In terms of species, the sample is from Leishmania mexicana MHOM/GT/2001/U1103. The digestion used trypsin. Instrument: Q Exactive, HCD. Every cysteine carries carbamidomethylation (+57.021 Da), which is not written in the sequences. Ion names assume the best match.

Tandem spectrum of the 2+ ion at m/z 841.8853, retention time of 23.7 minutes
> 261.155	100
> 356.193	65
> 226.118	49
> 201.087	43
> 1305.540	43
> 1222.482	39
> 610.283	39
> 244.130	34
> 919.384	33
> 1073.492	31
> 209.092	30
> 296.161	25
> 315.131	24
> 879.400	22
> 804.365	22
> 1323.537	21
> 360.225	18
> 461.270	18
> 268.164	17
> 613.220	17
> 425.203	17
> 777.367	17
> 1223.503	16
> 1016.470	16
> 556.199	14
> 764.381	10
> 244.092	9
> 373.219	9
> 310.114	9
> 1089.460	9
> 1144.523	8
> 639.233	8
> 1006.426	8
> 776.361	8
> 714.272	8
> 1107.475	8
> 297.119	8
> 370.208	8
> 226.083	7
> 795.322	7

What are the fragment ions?
201.09 internal-AE
226.08 internal-EN-H2O
244.09 internal-EN
244.13 y2-NH3
261.16 y2
268.16 a3
296.16 b3
297.12 internal-AEN-H2O
310.11 internal-GHD
315.13 internal-AEN
360.23 y3
425.20 b4
461.27 y4
610.28 b6
764.38 y7
777.37 y15-H2O^2+
804.37 b8
879.40 y8
919.38 b9
1006.43 b10
1016.47 y9
1073.49 y10
1089.46 b11-H2O
1107.48 b11
1144.52 y11
1222.48 b12
1305.54 b13-H2O
1323.54 b13

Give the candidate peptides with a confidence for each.
(pyro)-QLAENAGHDSTDTVNK, secure

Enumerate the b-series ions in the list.
b3, b4, b6, b8, b9, b10, b11, b12 and b13.

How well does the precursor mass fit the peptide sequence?
Against the calculated m/z of 841.8845, the error is +1.0 ppm.